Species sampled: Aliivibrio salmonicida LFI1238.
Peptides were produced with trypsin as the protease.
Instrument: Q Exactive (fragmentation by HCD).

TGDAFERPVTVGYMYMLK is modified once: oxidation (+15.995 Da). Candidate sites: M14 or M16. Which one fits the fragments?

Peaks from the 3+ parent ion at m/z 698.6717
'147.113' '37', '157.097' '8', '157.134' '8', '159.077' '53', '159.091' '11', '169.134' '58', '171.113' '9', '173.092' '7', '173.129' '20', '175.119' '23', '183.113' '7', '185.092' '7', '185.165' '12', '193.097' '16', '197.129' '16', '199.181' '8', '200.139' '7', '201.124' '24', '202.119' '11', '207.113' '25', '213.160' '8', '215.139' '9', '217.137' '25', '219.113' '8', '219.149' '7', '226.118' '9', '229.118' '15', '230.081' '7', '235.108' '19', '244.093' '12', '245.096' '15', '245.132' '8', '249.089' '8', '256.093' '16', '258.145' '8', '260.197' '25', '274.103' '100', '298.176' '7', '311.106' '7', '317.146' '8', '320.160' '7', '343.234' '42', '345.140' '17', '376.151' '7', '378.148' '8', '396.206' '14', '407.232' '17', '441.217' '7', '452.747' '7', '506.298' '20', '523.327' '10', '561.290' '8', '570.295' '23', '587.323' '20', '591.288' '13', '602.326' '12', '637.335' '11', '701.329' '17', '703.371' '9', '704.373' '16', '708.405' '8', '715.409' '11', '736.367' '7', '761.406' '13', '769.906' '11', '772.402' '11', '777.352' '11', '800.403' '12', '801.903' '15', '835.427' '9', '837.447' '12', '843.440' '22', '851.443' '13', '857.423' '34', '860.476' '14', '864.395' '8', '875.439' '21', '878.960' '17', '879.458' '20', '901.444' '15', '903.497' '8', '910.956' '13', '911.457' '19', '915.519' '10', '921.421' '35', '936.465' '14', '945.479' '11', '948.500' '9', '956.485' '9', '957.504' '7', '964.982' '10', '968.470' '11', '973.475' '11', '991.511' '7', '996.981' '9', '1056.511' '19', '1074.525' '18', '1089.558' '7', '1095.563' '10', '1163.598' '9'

Modified at M16: TGDAFERPVTVGYMYM[Oxidation]LK. The signal assigned to y3 at 407.232 and y4 at 570.295 is compatible with M16 and not with M14.

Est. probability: 0.99
Annotated peaks: 147.113 = y1 | 159.077 = b2 | 244.093 = internal-GDA | 256.093 = b3-H2O | 258.145 = internal-TVG | 260.197 = y2 | 274.103 = b3 | 298.176 = internal-PVT | 317.146 = a4 | 320.160 = internal-VGY | 345.140 = b4 | 407.232 = y3 | 506.298 = y4-CH4SO | 570.295 = y4 | 637.335 = y5-CH4SO | 701.329 = y5 | 769.906 = y13-CH4SO²⁺ | 777.352 = b7 | 800.403 = y6-CH4SO | 801.903 = y13²⁺ | 843.440 = y14-CH4SO²⁺ | 857.423 = y7-CH4SO | 864.395 = y6 | 875.439 = y14²⁺ | 878.960 = y15-CH4SO²⁺ | 879.458 = y15-CH4SO²⁺+i | 910.956 = y15²⁺ | 911.457 = y15²⁺+i | 921.421 = y7 | 936.465 = y16-CH4SO²⁺ | 945.479 = a9 | 956.485 = y8-CH4SO | 964.982 = y17-CH4SO²⁺ | 968.470 = y16²⁺ | 973.475 = b9 | 996.981 = y17²⁺ | 1056.511 = b10-H2O | 1074.525 = b10
Apparently also in the isolation window: LMPLHQDLFVEANPM[Oxidation]PVK (3+), giving 245.132 = b2 | 343.234 = y3 | 587.323 = y5 | 772.402 = y7 | 901.444 = y8 | 948.500 = b8 | 1095.563 = b9